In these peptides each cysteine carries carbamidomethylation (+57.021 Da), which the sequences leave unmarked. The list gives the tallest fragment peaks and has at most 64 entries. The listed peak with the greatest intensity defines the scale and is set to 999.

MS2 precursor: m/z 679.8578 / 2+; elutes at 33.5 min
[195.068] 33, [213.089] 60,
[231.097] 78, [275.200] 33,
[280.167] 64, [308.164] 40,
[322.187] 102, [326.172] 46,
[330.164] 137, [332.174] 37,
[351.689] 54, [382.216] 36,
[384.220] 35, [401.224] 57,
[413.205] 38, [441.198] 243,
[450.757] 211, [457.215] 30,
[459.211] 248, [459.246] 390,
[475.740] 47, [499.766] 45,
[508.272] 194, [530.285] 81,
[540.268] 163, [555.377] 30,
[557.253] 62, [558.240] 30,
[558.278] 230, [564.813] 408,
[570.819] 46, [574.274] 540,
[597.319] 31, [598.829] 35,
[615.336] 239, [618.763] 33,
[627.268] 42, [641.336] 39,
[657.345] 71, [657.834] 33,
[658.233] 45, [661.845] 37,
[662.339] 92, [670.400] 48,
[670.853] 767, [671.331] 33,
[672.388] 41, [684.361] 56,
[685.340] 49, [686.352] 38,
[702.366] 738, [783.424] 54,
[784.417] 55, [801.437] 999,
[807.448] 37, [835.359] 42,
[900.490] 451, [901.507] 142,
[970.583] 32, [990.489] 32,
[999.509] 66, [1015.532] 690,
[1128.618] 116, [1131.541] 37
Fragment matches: 322.187 -> y2; 459.246 -> y3; 574.274 -> y4; 702.366 -> y5; 351.689 -> y5^2; 801.437 -> y6; 401.224 -> y6^2; 450.757 -> y7^2; 1015.532 -> y8; 508.272 -> y8^2; 1128.618 -> y9; 564.813 -> y9^2; 615.336 -> y10^2; 231.097 -> b2; 459.211 -> b4; 558.278 -> b5; 657.345 -> b6; 557.253 -> y4-17; 684.361 -> y5-18; 685.340 -> y5-17; 783.424 -> y6-18; 784.417 -> y6-17; 213.089 -> b2-18; 326.172 -> b3-18; 441.198 -> b4-18; 540.268 -> b5-18; 384.220 -> b7-18^2; 530.285 -> a5; 670.853 -> precursor-18^2; 330.164 -> internal-TID
Best candidate: ETIDVVKDHFR
Confidence in the match: 99%
Other contenders: none in contention
PTMs: none
Chemical formula: C60H95N17O19
Precursor error: +1.5 ppm
Bond coverage: 9 of 10
Measured neutral mass: 1357.701 Da
Order not shown by the fragments: F10-R11

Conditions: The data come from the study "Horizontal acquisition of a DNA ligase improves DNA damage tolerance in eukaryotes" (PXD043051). Sampled organism(s): Adineta vaga. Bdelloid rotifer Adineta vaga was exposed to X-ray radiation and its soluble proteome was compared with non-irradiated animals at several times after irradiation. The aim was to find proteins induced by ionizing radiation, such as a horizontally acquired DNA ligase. Sample conditions: material: whole animal soluble protein extract. enzyme=trypsin. Measurements were performed with timsTOF Pro as the instrument.